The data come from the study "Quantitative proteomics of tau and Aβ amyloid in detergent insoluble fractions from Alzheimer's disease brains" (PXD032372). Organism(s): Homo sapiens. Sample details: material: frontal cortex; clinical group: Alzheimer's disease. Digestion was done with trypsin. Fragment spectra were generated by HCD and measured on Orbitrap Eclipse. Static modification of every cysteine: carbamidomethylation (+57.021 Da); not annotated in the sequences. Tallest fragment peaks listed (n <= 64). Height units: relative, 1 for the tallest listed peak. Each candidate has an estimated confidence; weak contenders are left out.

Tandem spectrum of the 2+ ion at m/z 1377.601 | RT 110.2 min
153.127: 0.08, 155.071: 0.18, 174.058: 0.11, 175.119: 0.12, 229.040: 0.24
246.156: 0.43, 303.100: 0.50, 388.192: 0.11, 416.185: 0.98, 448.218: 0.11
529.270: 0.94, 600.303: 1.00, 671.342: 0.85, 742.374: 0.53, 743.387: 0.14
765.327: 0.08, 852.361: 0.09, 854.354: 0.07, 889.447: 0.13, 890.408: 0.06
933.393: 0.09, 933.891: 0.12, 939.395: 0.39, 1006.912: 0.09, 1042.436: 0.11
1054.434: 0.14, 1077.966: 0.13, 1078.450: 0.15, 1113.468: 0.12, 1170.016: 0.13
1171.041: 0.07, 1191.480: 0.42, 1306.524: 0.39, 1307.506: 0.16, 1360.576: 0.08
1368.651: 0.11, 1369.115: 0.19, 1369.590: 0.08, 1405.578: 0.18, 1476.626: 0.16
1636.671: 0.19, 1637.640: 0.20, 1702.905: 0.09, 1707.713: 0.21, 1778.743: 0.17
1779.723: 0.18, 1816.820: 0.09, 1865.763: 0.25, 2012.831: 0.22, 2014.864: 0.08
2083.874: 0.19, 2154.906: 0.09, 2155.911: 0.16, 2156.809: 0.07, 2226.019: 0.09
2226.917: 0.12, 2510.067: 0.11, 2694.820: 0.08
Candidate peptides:
1. [Acetyl]-MELLAAAFSAACAVDHDSSTSESDAR, probability 99%
Calculated monoisotopic mass: 2753.1909 Da; Share of listed intensity explained: 81%; Bonds covered: 22 of 25; Order not fixed by the main ion series: T20-E22, S23-D24
Explained peaks: y1 at 175.12, y2 at 246.16, y4 at 448.22, y7 at 765.33, y8 at 852.36, y9 at 939.40, y10 at 1054.43, y11 at 1191.48, y12 at 1306.52, y13 at 1405.58, y14 at 1476.63, y15 at 1636.67, y16 at 1707.71, y16^2 at 854.35, y17 at 1778.74, y18 at 1865.76, y18^2 at 933.39, y19 at 2012.83, y19^2 at 1006.91, y20 at 2083.87, y20^2 at 1042.44, y21 at 2154.91, y21^2 at 1077.97, y22^2 at 1113.47, y23^2 at 1170.02, b1 at 174.06, b2 at 303.10, b3 at 416.19, b4 at 529.27, b5 at 600.30, b6 at 671.34, b7 at 742.37, b8 at 889.45, a3 at 388.19, p-NH3^2 at 1369.12, y18^2+i at 933.89, y21+i at 2155.91